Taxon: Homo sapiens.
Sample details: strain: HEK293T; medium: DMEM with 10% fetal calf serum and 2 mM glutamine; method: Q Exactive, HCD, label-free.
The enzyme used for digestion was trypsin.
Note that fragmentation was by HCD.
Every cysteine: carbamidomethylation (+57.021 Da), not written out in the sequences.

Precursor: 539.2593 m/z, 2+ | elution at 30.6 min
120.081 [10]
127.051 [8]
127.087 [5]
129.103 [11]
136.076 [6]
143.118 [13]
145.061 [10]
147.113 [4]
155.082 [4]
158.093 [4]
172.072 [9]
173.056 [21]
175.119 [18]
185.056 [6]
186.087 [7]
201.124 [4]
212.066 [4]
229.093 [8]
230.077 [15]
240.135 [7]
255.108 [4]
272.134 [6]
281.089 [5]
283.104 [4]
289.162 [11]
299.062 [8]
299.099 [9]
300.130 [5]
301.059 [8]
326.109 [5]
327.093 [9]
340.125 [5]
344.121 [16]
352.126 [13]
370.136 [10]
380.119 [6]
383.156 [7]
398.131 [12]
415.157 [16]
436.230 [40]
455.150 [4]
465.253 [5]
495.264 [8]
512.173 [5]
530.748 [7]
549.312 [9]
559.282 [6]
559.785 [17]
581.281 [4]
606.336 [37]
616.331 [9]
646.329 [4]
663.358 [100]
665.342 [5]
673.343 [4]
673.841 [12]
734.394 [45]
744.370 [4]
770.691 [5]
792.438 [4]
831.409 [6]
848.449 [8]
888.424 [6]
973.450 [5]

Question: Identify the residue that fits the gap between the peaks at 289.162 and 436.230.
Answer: The observed gap, 147.068, agrees with the residue mass of phenylalanine (F), 147.068.

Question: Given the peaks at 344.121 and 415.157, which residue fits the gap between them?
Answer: The difference is 71.036, which corresponds to alanine (A), residue mass 71.037.

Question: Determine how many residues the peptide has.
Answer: It contains 11 residues.

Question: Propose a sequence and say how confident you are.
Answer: {"DGGNAGGIFNR": "99%"}

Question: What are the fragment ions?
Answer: 120.081 [Imm-F] | 145.061 [a2] | 158.093 [y1-NH3] | 172.072 [internal-GN] | 173.056 [b2] | 175.119 [y1] | 186.087 [internal-NA] | 212.066 [b3-H2O] | 229.093 [internal-GGN] | 230.077 [b3] | 272.134 [y2-NH3] | 289.162 [y2] | 300.130 [internal-GGNA] | 326.109 [b4-H2O] | 327.093 [b4-NH3] | 344.121 [b4] | 398.131 [b5-NH3] | 415.157 [b5] | 436.230 [y3] | 455.150 [b6-NH3] | 512.173 [b7-NH3] | 530.748 [precursor-NH3²⁺] | 549.312 [y4] | 606.336 [y5] | 646.329 [y6-NH3] | 663.358 [y6] | 734.394 [y7] | 831.409 [y8-NH3] | 888.424 [y9-NH3]

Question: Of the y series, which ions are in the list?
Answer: y1, y2, y3, y4, y5, y6 and y7.